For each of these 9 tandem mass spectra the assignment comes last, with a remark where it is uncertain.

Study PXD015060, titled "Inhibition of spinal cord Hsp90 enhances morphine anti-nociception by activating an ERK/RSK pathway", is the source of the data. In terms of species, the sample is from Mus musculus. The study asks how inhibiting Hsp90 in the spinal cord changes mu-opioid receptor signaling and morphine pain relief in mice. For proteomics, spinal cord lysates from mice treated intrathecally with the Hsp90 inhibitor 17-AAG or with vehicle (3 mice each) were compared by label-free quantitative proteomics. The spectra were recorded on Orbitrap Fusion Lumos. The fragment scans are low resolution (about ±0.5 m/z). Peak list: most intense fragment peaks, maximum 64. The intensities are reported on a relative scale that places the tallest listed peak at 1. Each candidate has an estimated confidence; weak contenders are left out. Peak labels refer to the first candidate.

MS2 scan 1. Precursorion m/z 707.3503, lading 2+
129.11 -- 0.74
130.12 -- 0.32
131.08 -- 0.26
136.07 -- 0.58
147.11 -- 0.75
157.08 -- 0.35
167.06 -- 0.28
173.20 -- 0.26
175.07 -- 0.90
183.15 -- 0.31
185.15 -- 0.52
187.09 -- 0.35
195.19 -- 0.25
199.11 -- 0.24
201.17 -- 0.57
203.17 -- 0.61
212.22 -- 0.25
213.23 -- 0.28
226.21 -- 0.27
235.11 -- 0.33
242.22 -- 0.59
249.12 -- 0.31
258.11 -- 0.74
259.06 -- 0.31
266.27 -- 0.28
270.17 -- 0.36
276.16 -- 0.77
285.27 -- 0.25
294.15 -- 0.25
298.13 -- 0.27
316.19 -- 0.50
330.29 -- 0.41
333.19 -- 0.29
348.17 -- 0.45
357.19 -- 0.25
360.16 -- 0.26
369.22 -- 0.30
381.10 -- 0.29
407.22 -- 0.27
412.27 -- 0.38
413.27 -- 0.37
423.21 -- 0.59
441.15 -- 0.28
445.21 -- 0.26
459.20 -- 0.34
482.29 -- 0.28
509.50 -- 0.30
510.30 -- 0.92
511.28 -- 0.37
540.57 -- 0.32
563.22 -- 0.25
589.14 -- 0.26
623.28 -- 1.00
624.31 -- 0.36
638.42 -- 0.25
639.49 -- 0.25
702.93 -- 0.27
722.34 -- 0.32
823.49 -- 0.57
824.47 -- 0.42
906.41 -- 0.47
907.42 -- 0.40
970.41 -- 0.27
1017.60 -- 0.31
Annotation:
129.11  y1-H2O
147.11  y1
175.07  a2
203.17  b2
276.16  y2
298.13  b3-H2O
316.19  b3
412.27  y7^2+
423.21  y3
510.30  y4
511.28  y4 isotope
563.22  a5
623.28  y5
624.31  y5 isotope
722.34  y6
823.49  y7
970.41  y8
Peptide call: SDLQM[Oxidation]TVLSFEK (very high)
Species: Mus musculus | Measured neutral mass: 1412.686 Da

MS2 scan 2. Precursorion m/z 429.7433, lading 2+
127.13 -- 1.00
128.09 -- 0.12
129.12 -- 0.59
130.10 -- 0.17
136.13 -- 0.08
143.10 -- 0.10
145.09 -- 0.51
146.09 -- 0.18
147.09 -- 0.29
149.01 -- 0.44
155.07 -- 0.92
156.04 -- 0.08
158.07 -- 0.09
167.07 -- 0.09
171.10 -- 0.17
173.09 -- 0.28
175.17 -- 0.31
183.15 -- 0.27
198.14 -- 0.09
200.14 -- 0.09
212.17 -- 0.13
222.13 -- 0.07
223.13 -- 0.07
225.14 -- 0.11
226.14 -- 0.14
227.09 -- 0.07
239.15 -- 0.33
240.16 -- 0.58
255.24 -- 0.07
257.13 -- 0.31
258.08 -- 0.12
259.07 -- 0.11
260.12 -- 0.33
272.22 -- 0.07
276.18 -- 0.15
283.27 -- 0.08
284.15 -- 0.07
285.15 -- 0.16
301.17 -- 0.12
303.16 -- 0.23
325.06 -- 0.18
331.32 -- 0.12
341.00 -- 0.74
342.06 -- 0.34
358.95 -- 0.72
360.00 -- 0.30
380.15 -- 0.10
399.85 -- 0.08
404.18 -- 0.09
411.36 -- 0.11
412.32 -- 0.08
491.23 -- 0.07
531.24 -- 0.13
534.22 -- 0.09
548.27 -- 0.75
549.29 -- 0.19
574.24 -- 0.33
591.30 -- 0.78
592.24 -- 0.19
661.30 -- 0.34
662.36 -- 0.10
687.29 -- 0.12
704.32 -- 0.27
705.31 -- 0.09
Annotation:
129.12  y1-H2O
143.10  a1
147.09  y1
171.10  b1
240.16  a2
285.15  y2-H2O
303.16  y2
325.06  b3
534.22  y5
591.30  y6
592.24  y6 isotope
Peptide call: [Acetyl]-KPGSSGRK (low); else K[Acetyl]PGSSGRK (low)
Same sequence; the site is what is uncertain.
Species: Mus musculus | Measured neutral mass: 857.472 Da

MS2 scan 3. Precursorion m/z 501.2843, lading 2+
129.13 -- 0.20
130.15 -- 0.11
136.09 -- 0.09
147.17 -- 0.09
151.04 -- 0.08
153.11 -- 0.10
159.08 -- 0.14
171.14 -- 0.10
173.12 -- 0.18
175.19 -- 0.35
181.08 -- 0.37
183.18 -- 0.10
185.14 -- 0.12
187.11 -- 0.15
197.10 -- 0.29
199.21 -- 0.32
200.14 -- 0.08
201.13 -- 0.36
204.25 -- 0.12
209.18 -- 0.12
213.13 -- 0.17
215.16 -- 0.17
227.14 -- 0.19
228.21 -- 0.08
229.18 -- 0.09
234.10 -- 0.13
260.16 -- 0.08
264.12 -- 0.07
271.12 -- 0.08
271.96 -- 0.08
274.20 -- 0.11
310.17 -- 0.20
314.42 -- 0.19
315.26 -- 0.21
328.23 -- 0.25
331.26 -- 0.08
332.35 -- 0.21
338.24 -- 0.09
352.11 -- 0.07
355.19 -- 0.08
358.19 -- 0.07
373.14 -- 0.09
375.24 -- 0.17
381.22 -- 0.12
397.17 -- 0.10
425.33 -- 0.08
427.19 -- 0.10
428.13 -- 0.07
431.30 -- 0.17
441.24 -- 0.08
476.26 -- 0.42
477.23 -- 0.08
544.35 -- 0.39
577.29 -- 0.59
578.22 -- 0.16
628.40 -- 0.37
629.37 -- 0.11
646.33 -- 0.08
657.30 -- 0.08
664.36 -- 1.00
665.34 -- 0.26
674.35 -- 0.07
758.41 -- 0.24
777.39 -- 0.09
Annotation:
175.19  y1
197.10  a2
274.20  y2
310.17  a3
338.24  b3
358.19  y3-NH3
375.24  y3
425.33  b4
476.26  y4
477.23  y4 isotope
577.29  y5
578.22  y5 isotope
646.33  y6-H2O
664.36  y6
665.34  y6 isotope
777.39  y7
Peptide call: [Ammonia-loss]-QILSTTTVR (very high)
Species: Mus musculus | Measured neutral mass: 1000.554 Da

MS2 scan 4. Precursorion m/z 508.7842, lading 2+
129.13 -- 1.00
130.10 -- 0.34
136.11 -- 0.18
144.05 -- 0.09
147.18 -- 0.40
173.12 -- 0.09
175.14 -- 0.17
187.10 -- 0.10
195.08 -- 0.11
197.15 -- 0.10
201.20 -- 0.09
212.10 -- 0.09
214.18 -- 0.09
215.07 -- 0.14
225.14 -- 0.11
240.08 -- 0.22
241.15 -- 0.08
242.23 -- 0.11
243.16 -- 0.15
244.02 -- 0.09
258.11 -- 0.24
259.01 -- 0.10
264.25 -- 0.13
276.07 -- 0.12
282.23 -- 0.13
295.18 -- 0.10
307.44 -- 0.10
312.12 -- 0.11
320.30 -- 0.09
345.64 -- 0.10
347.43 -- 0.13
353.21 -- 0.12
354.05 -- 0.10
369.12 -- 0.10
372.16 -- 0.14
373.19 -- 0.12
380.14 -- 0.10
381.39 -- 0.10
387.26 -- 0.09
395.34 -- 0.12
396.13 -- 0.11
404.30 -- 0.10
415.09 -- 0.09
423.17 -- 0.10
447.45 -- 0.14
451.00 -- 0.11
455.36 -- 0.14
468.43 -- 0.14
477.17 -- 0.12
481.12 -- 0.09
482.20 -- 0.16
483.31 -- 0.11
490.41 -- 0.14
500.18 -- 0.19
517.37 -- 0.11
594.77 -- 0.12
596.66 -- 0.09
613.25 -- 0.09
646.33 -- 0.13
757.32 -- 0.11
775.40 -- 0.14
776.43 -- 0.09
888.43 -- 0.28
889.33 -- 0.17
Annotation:
129.13  y1-H2O
147.18  y1
214.18  a2
225.14  b2-NH3
242.23  b2
258.11  y2-H2O
276.07  y2
353.21  b3-H2O
372.16  y3-NH3
517.37  y4
646.33  y5
757.32  y6-H2O
775.40  y6
776.43  y6 isotope
888.43  y7
889.33  y7 isotope
Peptide call: KLEEQLEK (very low)
Measured neutral mass: 1015.554 Da

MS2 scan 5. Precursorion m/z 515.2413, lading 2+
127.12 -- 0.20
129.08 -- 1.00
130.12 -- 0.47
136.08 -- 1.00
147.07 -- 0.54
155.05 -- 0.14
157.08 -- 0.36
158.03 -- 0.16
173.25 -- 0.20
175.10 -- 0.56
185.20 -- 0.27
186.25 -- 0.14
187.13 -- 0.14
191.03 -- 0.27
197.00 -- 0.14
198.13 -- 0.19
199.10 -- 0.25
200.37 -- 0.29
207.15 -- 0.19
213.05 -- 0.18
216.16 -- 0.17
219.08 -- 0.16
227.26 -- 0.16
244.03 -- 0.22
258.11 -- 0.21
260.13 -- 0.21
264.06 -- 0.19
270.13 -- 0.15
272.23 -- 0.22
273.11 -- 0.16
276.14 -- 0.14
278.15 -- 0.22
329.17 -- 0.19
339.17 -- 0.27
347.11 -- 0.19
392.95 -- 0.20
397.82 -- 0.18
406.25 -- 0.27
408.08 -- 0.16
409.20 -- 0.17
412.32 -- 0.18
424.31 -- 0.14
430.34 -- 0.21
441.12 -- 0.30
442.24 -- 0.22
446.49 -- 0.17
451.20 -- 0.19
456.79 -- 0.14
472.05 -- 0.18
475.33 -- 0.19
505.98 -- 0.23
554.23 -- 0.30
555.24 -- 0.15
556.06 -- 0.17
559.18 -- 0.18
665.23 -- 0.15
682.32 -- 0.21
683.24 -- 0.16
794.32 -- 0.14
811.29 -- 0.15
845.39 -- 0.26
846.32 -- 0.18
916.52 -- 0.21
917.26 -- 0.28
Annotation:
129.08  y1-H2O
136.08  immonium Y
147.07  y1
191.03  a2
219.08  b2
260.13  y2-H2O
278.15  y2
329.17  b3-H2O
347.11  b3
406.25  y6^2+
441.12  y3
554.23  y4
811.29  y6
Peptide call: M[Oxidation]AQELYMK (very high)
Species: Mus musculus | Measured neutral mass: 1028.468 Da

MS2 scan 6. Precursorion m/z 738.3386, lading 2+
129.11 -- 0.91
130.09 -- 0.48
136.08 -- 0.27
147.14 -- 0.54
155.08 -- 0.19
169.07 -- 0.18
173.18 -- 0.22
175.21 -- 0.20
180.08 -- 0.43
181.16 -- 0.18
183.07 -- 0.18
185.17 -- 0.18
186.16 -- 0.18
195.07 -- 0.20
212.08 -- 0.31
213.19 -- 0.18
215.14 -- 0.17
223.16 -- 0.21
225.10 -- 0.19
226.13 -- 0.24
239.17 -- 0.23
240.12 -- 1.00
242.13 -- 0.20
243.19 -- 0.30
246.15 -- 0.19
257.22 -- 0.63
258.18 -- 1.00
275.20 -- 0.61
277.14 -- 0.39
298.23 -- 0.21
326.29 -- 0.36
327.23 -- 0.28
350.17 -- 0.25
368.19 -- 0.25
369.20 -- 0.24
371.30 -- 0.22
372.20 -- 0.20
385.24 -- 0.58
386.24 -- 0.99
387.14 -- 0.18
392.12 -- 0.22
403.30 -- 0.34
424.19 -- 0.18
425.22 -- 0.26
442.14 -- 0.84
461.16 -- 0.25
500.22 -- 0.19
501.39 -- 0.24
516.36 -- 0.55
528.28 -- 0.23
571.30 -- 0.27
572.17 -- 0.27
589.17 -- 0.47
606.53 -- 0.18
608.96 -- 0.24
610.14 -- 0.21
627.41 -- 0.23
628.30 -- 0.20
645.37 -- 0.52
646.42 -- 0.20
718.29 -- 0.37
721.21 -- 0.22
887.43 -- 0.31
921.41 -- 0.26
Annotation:
129.11  y1-H2O
147.14  y1
212.08  a2
223.16  b2-NH3
240.12  b2
257.22  y2-H2O
275.20  y2
385.24  y3-H2O
403.30  y3
424.19  b4-H2O
425.22  b4-NH3
442.14  b4
516.36  y4
589.17  b5
627.41  y5-H2O
645.37  y5
646.42  y5 isotope
718.29  b6
887.43  y7
Peptide call: [Ammonia-loss]-QQSDM[Oxidation]ELEIQQK (very high)
Species: Mus musculus | Measured neutral mass: 1474.663 Da

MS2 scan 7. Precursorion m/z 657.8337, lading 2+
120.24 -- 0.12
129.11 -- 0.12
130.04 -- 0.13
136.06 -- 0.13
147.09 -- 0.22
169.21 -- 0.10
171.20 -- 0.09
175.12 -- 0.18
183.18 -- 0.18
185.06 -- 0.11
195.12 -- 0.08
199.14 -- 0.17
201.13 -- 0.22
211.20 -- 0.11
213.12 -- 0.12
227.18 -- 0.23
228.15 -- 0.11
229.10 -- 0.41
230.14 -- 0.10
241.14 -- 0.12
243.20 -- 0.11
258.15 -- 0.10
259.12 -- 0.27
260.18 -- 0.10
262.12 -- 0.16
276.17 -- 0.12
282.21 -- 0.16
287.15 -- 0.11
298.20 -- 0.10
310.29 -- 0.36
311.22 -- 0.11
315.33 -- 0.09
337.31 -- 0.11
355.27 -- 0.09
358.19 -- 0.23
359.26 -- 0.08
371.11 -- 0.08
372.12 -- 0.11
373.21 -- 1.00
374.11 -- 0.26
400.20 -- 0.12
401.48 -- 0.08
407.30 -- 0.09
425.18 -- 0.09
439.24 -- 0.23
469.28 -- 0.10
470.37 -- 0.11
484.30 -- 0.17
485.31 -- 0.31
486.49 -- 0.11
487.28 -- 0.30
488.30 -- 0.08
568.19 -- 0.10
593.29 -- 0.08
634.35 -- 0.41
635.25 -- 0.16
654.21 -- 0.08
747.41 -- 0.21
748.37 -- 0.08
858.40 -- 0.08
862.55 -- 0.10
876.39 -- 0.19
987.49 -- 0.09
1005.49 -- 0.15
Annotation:
129.11  y1-H2O
147.09  y1
183.18  a2
211.20  b2
258.15  y2-H2O
259.12  y2-NH3
276.17  y2
282.21  a3
310.29  b3
373.21  y3
374.11  y3 isotope
439.24  b4
469.28  y4-H2O
487.28  y4
488.30  y4 isotope
568.19  b5
634.35  y5
635.25  y5 isotope
747.41  y6
748.37  y6 isotope
858.40  y7-H2O
876.39  y7
987.49  y8-H2O
1005.49  y8
Peptide call: [Gln->pyro-Glu]-QVVEEIFNPEK (very high)
Species: Mus musculus | Measured neutral mass: 1313.653 Da

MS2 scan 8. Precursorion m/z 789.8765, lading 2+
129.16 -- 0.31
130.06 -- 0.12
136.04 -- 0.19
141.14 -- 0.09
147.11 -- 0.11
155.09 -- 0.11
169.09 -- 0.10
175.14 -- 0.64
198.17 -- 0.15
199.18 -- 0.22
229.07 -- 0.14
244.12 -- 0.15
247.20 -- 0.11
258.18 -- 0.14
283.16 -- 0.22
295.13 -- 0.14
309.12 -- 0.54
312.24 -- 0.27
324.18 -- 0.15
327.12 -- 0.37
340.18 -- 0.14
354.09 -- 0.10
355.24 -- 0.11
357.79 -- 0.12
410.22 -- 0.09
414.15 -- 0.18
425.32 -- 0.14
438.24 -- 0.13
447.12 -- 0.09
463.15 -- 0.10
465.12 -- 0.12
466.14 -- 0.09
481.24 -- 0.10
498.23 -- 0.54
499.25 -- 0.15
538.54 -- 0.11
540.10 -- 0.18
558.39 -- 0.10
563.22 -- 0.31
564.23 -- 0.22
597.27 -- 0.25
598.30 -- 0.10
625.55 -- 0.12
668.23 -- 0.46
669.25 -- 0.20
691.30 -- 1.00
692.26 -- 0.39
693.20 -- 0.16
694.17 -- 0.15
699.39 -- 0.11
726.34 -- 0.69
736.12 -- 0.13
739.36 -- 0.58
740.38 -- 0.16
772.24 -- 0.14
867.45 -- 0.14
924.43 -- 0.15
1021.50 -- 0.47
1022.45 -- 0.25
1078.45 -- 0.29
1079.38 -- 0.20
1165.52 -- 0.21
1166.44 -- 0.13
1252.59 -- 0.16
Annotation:
175.14  y1
199.18  b2
295.13  y2-NH3
309.12  b3-H2O
312.24  y2
327.12  b3
414.15  b4
481.24  y3-NH3
498.23  y3
499.25  y3 isotope
597.27  y4
598.30  y4 isotope
668.23  y5
669.25  y5 isotope
691.30  y13^2+
739.36  y6
740.38  y6 isotope
867.45  y7
924.43  y8
1021.50  y9
1022.45  y9 isotope
1078.45  y10
1079.38  y10 isotope
1165.52  y11
1166.44  y11 isotope
1252.59  y12
Peptide call: [Gln->pyro-Glu]-QSQSSGPGQAAVWHR (very high)
Species: Mus musculus | Measured neutral mass: 1577.738 Da

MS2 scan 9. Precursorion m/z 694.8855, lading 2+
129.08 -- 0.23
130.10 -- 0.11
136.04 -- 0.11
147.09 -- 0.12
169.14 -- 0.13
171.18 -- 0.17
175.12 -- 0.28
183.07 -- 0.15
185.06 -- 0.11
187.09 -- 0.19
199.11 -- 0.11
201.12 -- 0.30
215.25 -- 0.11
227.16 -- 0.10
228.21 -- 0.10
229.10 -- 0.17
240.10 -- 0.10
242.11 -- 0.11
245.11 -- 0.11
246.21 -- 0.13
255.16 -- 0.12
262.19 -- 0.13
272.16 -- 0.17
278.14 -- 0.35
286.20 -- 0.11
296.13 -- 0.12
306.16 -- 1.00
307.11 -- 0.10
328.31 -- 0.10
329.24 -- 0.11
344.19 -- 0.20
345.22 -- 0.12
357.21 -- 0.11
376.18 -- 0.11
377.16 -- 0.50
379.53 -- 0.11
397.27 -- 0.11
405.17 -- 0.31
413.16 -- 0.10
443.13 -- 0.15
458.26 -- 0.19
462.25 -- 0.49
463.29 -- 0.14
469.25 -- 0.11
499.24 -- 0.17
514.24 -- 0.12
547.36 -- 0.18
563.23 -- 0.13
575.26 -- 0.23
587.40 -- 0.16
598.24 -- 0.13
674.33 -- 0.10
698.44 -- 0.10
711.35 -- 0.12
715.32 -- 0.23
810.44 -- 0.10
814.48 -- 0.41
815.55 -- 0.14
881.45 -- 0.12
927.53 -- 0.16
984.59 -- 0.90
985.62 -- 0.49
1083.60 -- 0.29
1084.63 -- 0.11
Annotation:
169.14  b2
175.12  y1
278.14  a3
306.16  b3
345.22  y3
377.16  a4
405.17  b4
458.26  y4
462.25  b5
463.29  b5 isotope
575.26  b6
587.40  y5
674.33  b7
715.32  y6
814.48  y7
815.55  y7 isotope
927.53  y8
984.59  y9
985.62  y9 isotope
1083.60  y10
1084.63  y10 isotope
Peptide call: [Dehydrated]-EGHVGLVQELLGR (very high)
Species: Mus musculus | Measured neutral mass: 1387.756 Da